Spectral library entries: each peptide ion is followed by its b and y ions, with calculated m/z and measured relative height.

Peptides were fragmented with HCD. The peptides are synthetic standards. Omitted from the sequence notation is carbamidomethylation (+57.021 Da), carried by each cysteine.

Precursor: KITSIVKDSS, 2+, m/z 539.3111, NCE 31
193.082, 14 <y2> | 242.186, 28 <b2> | 308.109, 3 <y3> | 343.234, 7 <b3> | 436.204, 45 <y4> | 443.274, 21 <b8(2+)> | 486.790, 21 <b9(2+)> | 535.272, 41 <y5> |
543.350, 10 <b5> | 642.419, 17 <b6> | 648.356, 10 <y6> | 735.388, 28 <y7> | 770.513, 3 <b7> | 836.436, 100 <y8> | 949.520, 31 <y9>

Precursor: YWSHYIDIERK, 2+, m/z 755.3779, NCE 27
303.214, 12 <y2> | 350.150, 20 <b2> | 432.257, 10 <y3> | 537.291, 40 <y8(2+)> | 545.341, 27 <y4> | 574.241, 23 <b4> | 580.807, 100 <y9(2+)> | 660.367, 16 <y5> |
673.846, 37 <y10(2+)> | 682.325, 13 <b10(2+)> | 737.304, 32 <b5> | 773.452, 47 <y6> | 850.388, 9 <b6> | 936.515, 61 <y7> | 965.415, 17 <b7> | 1073.574, 31 <y8> |
1160.606, 60 <y9>

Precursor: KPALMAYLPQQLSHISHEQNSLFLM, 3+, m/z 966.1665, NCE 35
150.058, 37 <y1> | 226.155, 40 <b2> | 263.142, 67 <y2> | 297.192, 23 <b3> | 410.211, 10 <y3> | 410.276, 50 <b4> | 493.281, 7 <b9(2+)> | 541.317, 40 <b5> |
557.310, 7 <b10(2+)> | 612.354, 40 <b6> | 621.339, 17 <b11(2+)> | 775.417, 50 <b7> | 789.927, 13 <b14(2+)> | 846.469, 13 <b15(2+)> | 888.501, 100 <b8> | 889.985, 13 <b16(2+)> |
958.514, 13 <b17(2+)> | 1023.035, 27 <b18(2+)> | 1087.065, 10 <b19(2+)> | 1113.613, 13 <b10> | 1144.086, 10 <b20(2+)> | 1178.591, 10 <y20(2+)> | 1187.602, 10 <b21(2+)>